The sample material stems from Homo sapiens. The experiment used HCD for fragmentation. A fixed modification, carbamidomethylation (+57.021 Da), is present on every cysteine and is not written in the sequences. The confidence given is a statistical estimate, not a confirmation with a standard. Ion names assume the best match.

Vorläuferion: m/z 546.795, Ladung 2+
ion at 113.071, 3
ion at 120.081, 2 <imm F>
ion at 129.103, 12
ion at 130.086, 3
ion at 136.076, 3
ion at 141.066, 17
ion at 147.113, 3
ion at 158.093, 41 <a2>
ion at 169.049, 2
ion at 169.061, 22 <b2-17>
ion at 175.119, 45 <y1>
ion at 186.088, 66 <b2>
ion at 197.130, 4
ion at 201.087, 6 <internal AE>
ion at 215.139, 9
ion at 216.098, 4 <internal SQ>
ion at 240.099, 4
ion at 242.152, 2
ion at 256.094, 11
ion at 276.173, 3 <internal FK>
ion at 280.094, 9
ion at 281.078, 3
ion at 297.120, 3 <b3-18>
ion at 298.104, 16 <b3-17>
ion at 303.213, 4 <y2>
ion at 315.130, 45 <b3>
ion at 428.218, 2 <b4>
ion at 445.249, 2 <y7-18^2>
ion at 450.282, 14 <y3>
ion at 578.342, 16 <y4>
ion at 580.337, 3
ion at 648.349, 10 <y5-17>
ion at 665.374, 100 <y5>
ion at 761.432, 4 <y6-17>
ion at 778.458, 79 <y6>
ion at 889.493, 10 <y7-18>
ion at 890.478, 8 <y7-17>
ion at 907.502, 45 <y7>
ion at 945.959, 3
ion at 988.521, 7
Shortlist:
1. NAEISQFKR (0.99)
Formula: C47H77N15O15 | Explained intensity: 85% | Source protein: Guanylate-binding protein 6 (GBP6, Q6ZN66) | Protein's organism: Homo sapiens | Neutral mass: 1091.575 Da | Order not fixed by the main ion series: N1-A2